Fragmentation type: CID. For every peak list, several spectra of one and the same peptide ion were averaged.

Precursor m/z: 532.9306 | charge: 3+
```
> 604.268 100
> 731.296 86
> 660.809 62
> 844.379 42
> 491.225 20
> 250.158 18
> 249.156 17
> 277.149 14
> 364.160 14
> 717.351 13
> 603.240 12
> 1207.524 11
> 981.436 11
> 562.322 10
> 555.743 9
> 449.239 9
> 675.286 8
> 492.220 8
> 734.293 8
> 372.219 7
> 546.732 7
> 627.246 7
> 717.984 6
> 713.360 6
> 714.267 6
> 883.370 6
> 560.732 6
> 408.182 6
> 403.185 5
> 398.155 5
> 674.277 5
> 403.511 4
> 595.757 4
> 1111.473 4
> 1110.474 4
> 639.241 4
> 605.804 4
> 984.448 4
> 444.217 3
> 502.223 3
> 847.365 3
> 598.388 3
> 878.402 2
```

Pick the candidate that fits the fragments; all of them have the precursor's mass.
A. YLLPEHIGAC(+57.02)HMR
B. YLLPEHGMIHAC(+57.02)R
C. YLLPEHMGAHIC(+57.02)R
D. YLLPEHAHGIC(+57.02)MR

Choose A, YLLPEHIGAC(+57.02)HMR. b and y ions matched to peaks: 13 for A, 10 for B, 11 for C and 10 for D.

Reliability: 99%
Peaks accounted for:
249.156 a2
277.149 b2
364.160 int PEH
372.219 b3-H2O
403.185 y10^3+
491.225 y8^2+
546.732 y9-H2O^2+
555.743 y9^2+
595.757 y10-NH3^2+
603.240 y4
604.268 y10^2+
660.809 y11^2+
674.277 y5
714.267 y6-NH3
717.351 y12^2+
731.296 y6
844.379 y7
981.436 y8
1110.474 y9
1111.473 y9 13C
1207.524 y10